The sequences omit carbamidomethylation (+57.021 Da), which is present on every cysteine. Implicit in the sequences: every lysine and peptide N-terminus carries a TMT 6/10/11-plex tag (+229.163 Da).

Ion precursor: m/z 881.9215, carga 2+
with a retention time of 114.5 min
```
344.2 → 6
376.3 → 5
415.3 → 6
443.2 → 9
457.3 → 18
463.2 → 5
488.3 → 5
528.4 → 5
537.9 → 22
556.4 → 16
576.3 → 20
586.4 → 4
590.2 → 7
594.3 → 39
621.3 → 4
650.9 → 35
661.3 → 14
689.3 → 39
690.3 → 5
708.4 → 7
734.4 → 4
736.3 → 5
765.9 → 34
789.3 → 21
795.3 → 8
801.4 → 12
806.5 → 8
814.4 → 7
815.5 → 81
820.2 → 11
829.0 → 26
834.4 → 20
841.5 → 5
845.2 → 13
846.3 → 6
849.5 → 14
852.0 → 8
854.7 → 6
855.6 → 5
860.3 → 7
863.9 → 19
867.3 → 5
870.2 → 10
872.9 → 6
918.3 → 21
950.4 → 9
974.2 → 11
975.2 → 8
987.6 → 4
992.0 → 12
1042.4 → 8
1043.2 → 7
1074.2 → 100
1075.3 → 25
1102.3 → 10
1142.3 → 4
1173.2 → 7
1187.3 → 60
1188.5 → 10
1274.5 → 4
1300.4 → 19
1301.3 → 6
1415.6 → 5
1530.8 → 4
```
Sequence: DNMAQEGVILDDVD 0.99
PTMs: only the fixed ones | Calculated monoisotopic mass: 1761.8294 Da | Error: -0.5 ppm | Intensity explained: 44% | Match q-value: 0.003 | Residues the ladder does not order: D1-M3, G7-V8, V13-D14
Peak annotations:
1074.2  b8
1187.3  b9
689.3  y6
1075.3  b8+i
789.3  b5
918.3  b6
576.3  y5
1300.4  b10
661.3  b4
845.2  y8
974.2  y9
1188.5  b9+i
1102.3  y10
1173.2  y11
590.2  b3
872.9  precursor-H2O(2+)
1301.3  b10+i
846.3  y8+i
463.2  y4
690.3  y6+i
1415.6  b11
1530.8  b12

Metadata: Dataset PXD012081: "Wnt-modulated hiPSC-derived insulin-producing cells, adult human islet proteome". Sample source (organism): Homo sapiens. Proteins were subjected to digestion with trypsin. For these measurements the instrument was Orbitrap Fusion and fragmentation was done by CID. Fragment tolerance: 0.5 m/z.